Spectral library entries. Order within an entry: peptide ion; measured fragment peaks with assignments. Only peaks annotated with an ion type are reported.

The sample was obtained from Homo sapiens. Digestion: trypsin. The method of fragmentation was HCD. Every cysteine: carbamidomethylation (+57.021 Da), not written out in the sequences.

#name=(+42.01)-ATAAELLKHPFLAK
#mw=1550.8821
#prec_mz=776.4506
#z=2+
> 120.08:0.031 <immonium F>
> 129.10:0.237 <y1-H2O>
> 130.09:0.046 <y1-NH3>
> 147.11:0.121 <y1>
> 187.11:0.033 <a2>
> 197.09:0.089 <b2-H2O>
> 218.15:0.052 <y2>
> 268.13:0.107 <b3-H2O>
> 286.14:0.042 <b3>
> 331.24:0.039 <y3>
> 357.18:0.099 <b4>
> 358.22:0.032 <PFL internal>
> 486.22:0.174 <b5>
> 575.36:0.212 <y5>
> 599.31:0.132 <b6>
> 611.33:0.037 <b11^2>
> 633.89:0.029 <y11^2>
> 667.87:0.041 <b12^2>
> 669.40:0.029 <y12^2>
> 694.40:0.043 <b13-H2O^2>
> 712.42:0.187 <y6>
> 767.45:1.000 <precursor-H2O^2>
> 840.51:0.129 <y7>
> 953.60:0.132 <y8>
> 959.53:0.109 <b9-H2O>
> 977.56:0.038 <b9>
> 1066.67:0.048 <y9>
> 1195.73:0.086 <y10>
END
Assignment confidence: very high, 99%

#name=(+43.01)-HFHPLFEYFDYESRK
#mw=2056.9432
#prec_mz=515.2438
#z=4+
> 183.15:0.529 <PL-CO internal>
> 211.14:0.233 <PL internal>
> 249.12:0.212 <FE-CO internal>
> 277.12:0.301 <FE internal>
> 328.14:0.203 <b2>
> 341.68:0.315 <y5^2>
> 390.25:0.712 <y3>
> 465.20:0.237 <b3>
> 476.23:0.375 <b7^2>
> 519.29:1.000 <y4>
> 554.26:0.248 <y8^2>
> 682.35:0.904 <y5>
> 692.32:0.201 <y10^2>
> 797.38:0.872 <y6>
> 944.45:0.395 <y7>
> 1107.51:0.287 <y8>
END
Assignment confidence: very high, 99%

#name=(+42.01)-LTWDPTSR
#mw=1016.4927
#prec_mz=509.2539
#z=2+
> 112.09:0.019 <immonium R-NH3>
> 128.11:0.877 <a1>
> 158.09:0.032 <y1-NH3>
> 159.09:0.178 <immonium W>
> 171.11:0.034 <PT-CO internal>
> 175.12:0.122 <y1>
> 199.11:0.040 <PT internal>
> 213.09:0.017 <DP internal>
> 229.15:0.101 <a2>
> 239.14:0.052 <b2-H2O>
> 245.12:0.054 <y2-NH3>
> 257.15:0.041 <b2>
> 262.15:0.032 <y2>
> 268.13:0.022 <PTS-H2O internal>
> 286.14:0.016 <PTS internal>
> 302.11:0.019 <WD internal>
> 346.17:0.043 <y3-NH3>
> 363.20:0.032 <y3>
> 425.21:0.017 <b3-H2O>
> 442.24:0.080 <y4-H2O>
> 443.22:0.144 <b3>
> 460.25:1.000 <y4>
> 558.25:0.026 <b4>
> 575.28:0.091 <y5>
> 761.36:0.095 <y6>
> 862.40:0.051 <y7>
END
Assignment confidence: very high, 99%

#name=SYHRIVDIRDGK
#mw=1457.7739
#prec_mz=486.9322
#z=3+
> 110.07:0.164 <immonium H>
> 129.10:0.416 <y1-H2O>
> 130.09:0.170 <y1-NH3>
> 136.08:0.226 <immonium Y>
> 147.11:0.174 <y1>
> 204.13:0.341 <y2>
> 223.11:1.000 <a2>
> 272.63:0.094 <b4^2>
> 294.68:0.809 <y5^2>
> 385.22:0.223 <DIR internal>
> 403.57:0.122 <y10^3>
> 480.93:0.072 <precursor-H2O^3>
> 481.26:0.073 <precursor-H2O^3+i>
> 536.32:0.113 <y9^2>
> 544.26:0.118 <b4>
> 588.35:0.416 <y5>
> 595.84:0.115 <y10-H2O^2>
> 596.34:0.125 <y10-NH3^2>
> 604.85:0.814 <y10^2>
> 628.33:0.246 <b10^2>
> 657.35:0.089 <b5>
> 686.38:0.085 <y11^2>
> 703.37:0.218 <y6>
> 802.44:0.099 <y7>
> 871.44:0.607 <b7>
END
Assignment confidence: very high, 99%

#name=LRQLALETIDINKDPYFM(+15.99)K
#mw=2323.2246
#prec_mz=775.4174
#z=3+
> 294.15:0.165 <y2>
> 441.21:0.153 <y3>
> 582.37:0.243 <b5>
> 637.34:0.630 <y5-CH4SO>
> 695.46:0.325 <b6>
> 701.33:0.819 <y5>
> 754.08:0.350 <precursor-CH4SO^3>
> 754.42:0.621 <precursor-CH4SO^3+i>
> 812.46:0.839 <b14^2>
> 816.36:0.200 <y6>
> 824.50:0.399 <b7>
> 925.55:0.413 <b8>
> 1038.63:0.195 <b9>
> 1058.50:0.281 <y8>
> 1153.66:1.000 <b10>
> 1222.60:0.191 <y10-CH4SO>
> 1266.75:0.167 <b11>
> 1286.60:0.190 <y10>
> 1380.80:0.169 <b12>
END
Assignment confidence: very high, 99%